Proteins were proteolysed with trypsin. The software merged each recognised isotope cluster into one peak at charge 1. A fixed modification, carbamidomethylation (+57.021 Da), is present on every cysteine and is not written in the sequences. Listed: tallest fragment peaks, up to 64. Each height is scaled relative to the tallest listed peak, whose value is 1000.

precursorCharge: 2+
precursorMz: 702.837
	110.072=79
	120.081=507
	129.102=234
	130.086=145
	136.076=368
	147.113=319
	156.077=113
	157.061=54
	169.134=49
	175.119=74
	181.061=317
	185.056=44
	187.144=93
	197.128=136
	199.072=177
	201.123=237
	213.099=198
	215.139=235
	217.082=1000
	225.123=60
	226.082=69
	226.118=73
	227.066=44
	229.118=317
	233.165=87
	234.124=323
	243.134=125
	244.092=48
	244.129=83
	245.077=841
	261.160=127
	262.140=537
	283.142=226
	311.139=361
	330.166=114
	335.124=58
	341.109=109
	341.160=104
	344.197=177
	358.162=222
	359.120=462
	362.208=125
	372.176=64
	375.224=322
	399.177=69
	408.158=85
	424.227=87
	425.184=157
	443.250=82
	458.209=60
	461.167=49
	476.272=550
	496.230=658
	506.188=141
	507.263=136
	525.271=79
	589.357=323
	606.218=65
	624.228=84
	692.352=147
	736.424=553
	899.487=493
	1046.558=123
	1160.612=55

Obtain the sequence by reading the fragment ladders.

The precursor's neutral mass is 1403.659 Da, given m/z 702.837 and charge 2+.

The y ions, taken from the C-terminus, build up from water plus a proton (19.018):
y1 147.113: +128.095 = K
y2 262.140: +115.027 = D
y3 375.224: +113.084 = L/I
y4 476.272: +101.048 = T
y5 589.357: +113.085 = L/I
y6 736.424: +147.067 = F
y7 899.487: +163.063 = Y
y8 1046.558: +147.071 = F
Between the last y ion and the whole peptide (MH+): 358.11 = a gap (residues unknown)

b-ion ladder, read starting at the N-terminus, from a single proton (1.007):
b2 245.077: +244.070 = a gap that could be D + E, or M(+15.99) + P
b3 359.120: +114.043 = N
b4 506.188: +147.068 = F

What the steps support is [244.070 Da]NFYFLTLDK; they leave the rest open. L = Leu or Ile.

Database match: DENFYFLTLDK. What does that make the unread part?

Gap 244.070 -> DE (244.070)
Whole peptide: calculated 1403.661 Da, measured 1403.659.

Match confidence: confident
Fragment ions: 217.082 -> a(2), 245.077 -> b(2), 736.424 -> y(6), 476.272 -> y(4), 262.140 -> y(2), 120.081 -> imm F, 899.487 -> y(7), 359.120 -> b(3), 136.076 -> imm Y, 311.139 -> int. FY, 589.357 -> y(5), 375.224 -> y(3), 147.113 -> y(1), 229.118 -> int. LD, 201.123 -> int. LD-CO, 215.139 -> int. LT, 129.102 -> y(1)-H2O, 283.142 -> int. FY-CO, 344.197 -> int. FLT-H2O, 425.184 -> int. NFY, 130.086 -> y(1)-NH3, 506.188 -> b(4), 197.128 -> int. LT-H2O, 261.160 -> int. FL, 362.208 -> int. FLT, 1046.558 -> y(8), 330.166 -> int. TLD, 341.109 -> b(3)-H2O, 187.144 -> int. LT-CO, 424.227 -> int. YFL, 233.165 -> int. FL-CO, 244.129 -> y(2)-H2O, 443.250 -> int. LTLD, 525.271 -> int. YFLT, 226.082 -> int. EN-H2O, 458.209 -> int. FYF, 244.092 -> int. EN, 227.066 -> b(2)-H2O